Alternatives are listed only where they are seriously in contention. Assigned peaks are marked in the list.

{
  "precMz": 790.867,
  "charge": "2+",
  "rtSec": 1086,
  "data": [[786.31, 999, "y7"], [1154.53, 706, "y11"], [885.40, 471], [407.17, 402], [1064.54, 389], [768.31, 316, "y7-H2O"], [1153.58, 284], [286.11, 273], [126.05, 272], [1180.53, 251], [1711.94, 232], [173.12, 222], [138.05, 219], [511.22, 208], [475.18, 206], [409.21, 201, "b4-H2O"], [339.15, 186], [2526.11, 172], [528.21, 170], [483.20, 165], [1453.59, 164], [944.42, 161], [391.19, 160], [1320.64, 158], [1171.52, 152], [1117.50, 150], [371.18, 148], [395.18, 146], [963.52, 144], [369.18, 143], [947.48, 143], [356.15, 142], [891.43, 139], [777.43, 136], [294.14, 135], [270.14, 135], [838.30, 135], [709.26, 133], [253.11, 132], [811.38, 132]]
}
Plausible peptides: {"EPLSPATVPGMHTED": "60%"}

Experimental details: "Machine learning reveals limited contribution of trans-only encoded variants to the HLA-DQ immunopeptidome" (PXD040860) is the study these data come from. The biological material was derived from Homo sapiens. Experimental condition: run type: fraction series; strain: IHW09052; material: HLA-homozygous B lymphoblastoid cells; medium: RPMI with 15% fetal bovine serum and sodium pyruvate; extract: HLA-DQ-bound peptides (SPVL3 antibody affinity eluate); fraction: RP-HPLC fraction 19. The spectra come from peptides that were not subjected to protease digestion. The experiment used TripleTOF 5600 as its mass spectrometer.